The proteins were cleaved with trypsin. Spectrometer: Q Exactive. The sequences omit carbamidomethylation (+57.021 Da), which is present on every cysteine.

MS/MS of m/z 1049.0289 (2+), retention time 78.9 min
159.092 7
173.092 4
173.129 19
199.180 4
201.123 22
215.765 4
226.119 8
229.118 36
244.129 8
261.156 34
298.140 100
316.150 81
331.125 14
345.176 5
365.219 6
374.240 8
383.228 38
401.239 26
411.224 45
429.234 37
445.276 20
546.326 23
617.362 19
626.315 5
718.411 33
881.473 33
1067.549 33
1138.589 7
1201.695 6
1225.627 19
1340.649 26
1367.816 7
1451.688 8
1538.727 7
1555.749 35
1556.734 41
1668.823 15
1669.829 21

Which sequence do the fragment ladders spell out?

Precursor m/z = 1049.0289, charge = 2+, neutral mass = 2096.043 Da.

y series from the C-terminal end, starting value H2O + H+ (19.018):
y2 261.156: +242.138 = perhaps E + L/I, or K + N (order unknown)
y3 374.240: +113.084 = L/I
y4 445.276: +71.036 = A
y5 546.326: +101.050 = T
y6 617.362: +71.036 = A
y7 718.411: +101.049 = T
y8 881.473: +163.062 = Y
y9 1067.549: +186.076 = W
y10 1138.589: +71.040 = A
y11 1225.627: +87.038 = S
y12 1340.649: +115.022 = D
y14 1555.749: +215.100 = perhaps N + T, or Q + S (order unknown)
y15 1668.823: +113.074 = L/I
Step from the last y ion to MH+: 428.23 = a gap of unknown composition

The b ladder begins at 1.007 (a proton) and is read from the N-terminus:
b2 229.118: +228.111 = perhaps D + L/I, or E + V, or M + P (order unknown)
b3 316.150: +87.032 = S
b4 429.234: +113.084 = L/I

Result: [gap 228.111]SLL[gap 215.100]DSAWYTATAL[gap 242.138], incomplete where a mass is shown. L stands for leucine or isoleucine, which have the same mass.

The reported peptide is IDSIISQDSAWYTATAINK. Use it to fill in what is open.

228.111: ID, 228.111 by calculation
215.100: SQ, 215.091 by calculation
242.138: NK, 242.138 by calculation
Whole peptide: calculated 2096.043 Da, measured 2096.043.

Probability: 99%
Ions assigned:
159.092 imm W
173.092 int. TA
201.123 a2
229.118 b2
244.129 y2-NH3
261.156 y2
298.140 b3-H2O
316.150 b3
331.125 int. SQD
345.176 int. TATA
374.240 y3
401.239 a4
411.224 b4-H2O
429.234 b4
445.276 y4
546.326 y5
617.362 y6
718.411 y7
881.473 y8
1067.549 y9
1138.589 y10
1225.627 y11
1340.649 y12
1451.688 y13-NH3
1555.749 y14
1668.823 y15
1669.829 y15 13C